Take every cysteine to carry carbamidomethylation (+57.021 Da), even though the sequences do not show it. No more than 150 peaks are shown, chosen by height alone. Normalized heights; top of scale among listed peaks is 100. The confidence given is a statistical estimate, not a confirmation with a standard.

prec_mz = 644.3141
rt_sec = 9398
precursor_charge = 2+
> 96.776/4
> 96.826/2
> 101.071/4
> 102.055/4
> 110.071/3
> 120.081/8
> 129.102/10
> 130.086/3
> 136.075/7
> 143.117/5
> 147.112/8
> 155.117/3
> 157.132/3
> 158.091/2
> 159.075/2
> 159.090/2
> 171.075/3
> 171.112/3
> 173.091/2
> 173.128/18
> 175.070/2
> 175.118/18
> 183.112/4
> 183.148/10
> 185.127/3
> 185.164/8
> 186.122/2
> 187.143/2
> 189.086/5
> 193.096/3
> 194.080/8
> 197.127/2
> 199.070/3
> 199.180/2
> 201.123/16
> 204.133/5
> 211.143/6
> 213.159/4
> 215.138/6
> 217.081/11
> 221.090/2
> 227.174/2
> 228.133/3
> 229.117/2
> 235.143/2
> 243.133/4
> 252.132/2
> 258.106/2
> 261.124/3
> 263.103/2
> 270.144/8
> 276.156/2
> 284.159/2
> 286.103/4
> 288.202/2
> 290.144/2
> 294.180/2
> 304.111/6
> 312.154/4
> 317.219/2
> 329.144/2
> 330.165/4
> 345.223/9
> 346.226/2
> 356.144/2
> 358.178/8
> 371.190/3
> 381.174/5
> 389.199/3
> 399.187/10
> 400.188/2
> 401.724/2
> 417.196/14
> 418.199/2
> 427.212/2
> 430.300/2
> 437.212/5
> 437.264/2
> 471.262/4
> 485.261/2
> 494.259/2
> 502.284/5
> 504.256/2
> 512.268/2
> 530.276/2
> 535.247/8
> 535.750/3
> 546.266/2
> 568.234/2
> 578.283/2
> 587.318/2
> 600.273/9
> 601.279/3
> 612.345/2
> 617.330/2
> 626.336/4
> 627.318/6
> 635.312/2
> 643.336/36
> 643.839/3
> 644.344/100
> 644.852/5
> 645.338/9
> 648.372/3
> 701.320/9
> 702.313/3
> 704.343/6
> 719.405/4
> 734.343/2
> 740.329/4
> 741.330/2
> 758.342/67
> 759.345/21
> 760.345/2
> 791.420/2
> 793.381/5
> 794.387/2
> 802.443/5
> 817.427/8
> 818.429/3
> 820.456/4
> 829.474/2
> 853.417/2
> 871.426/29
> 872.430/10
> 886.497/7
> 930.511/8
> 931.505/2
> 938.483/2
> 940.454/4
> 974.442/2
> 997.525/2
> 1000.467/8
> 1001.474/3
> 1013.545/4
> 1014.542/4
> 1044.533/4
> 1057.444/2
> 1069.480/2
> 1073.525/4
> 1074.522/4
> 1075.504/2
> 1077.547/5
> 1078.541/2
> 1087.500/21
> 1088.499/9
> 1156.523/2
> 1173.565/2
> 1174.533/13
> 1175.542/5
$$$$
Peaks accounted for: y(1)+ +R 175.118, y(2)+ +D 290.144, y(3)+ +F 437.212, y(4)+ +Y 600.273, y(5)+ +T 701.320, y(6)+ +G 758.342, y(7)+ +I 871.426, y(8)+ +E 1000.467, y(9)+ +S 1087.500, y(10)+ +S 1174.533, b(2)+ +LS 201.123, b(4)+ +SE 417.196, b(5)+ +I 530.276, y(1)-NH3+ 158.091, y(6)-H2O+ 740.329, y(7)-H2O+ 853.417, y(7)-H2O++ 427.212, y(9)-H2O+ 1069.480, y(9)-H2O++ 535.247, y(10)-H2O+ 1156.523, b(2)-H2O+ 183.112, b(3)-H2O+ 270.144, b(4)-H2O+ 399.187, b(5)-H2O+ 512.268, a(2)+ 173.128, a(4)+ 389.199, a(5)+ 502.284, internal IG-CO 143.117, internal GT 159.075, internal IG 171.112, internal SS 175.070, internal SE-CO 189.086, internal SE-H2O 199.070, internal EI-CO 215.138, internal SE 217.081, internal EI 243.133, internal FD 263.103, internal SSE-H2O 286.103, internal SSE 304.111, internal SEI-H2O 312.154, internal SEI 330.165, immonium E 102.055, immonium F 120.081, immonium Y 136.075, b(4)-H2O+ iso1 400.188, b(4)+ iso1 418.199, y(9)-H2O++ iso1 535.750, y(4)+ iso1 601.279, y(6)-H2O+ iso1 741.330, y(6)+ iso1 759.345, y(6)+ iso2 760.345, y(7)+ iso1 872.430, y(8)+ iso1 1001.474, y(9)+ iso1 1088.499, y(10)+ iso1 1175.542
Suggested sequence: LSSEIGTYFDR 99%
Explained intensity: 48%; Bonds covered: 10 of 10; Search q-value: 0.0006; Cleavage: one end was not made by the enzyme; Order not shown by the fragments: none

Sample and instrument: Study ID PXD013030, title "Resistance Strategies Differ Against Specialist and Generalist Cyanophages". Sample conditions: organism: Synechococcus; treatment: cyanophage infection. Digestion protease: trypsin. Peptides were fragmented with HCD and the spectra were recorded on Q Exactive.